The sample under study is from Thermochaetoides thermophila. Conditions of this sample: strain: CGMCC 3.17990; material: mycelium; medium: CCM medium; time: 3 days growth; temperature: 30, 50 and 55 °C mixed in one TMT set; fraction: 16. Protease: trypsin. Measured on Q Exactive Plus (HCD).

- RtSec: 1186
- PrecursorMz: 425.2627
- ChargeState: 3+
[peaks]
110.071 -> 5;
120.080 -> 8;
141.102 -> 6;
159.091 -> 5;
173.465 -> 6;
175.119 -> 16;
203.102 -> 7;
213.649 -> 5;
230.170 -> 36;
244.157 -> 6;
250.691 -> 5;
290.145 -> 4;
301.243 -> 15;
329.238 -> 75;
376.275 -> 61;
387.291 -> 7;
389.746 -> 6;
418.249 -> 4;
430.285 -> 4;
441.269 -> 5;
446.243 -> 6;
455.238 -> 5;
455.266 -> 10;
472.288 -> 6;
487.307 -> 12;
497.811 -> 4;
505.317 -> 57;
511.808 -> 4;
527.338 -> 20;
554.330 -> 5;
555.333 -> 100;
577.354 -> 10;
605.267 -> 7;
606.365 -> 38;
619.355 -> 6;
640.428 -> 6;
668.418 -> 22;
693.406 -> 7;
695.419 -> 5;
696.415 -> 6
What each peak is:
376.275	y1
505.317	y2
606.365	y3
329.238	b1
555.333	b3
668.418	b4
487.307	y2-18
244.157	y2-18(2+)
301.243	a1
527.338	a3
230.170	intact tag
Ranking: {"[TMT6plex]-VPELTEK[TMT6plex]": "99%"}
Precursor mass error: -2.5 ppm
Backbone bonds with an ion: 5 of 6
Protein match: Probable electron transfer flavoprotein subunit alpha (CTHT_0034170, G0S648)
Organism: Chaetomium thermophilum
Measured neutral mass: 1272.766 Da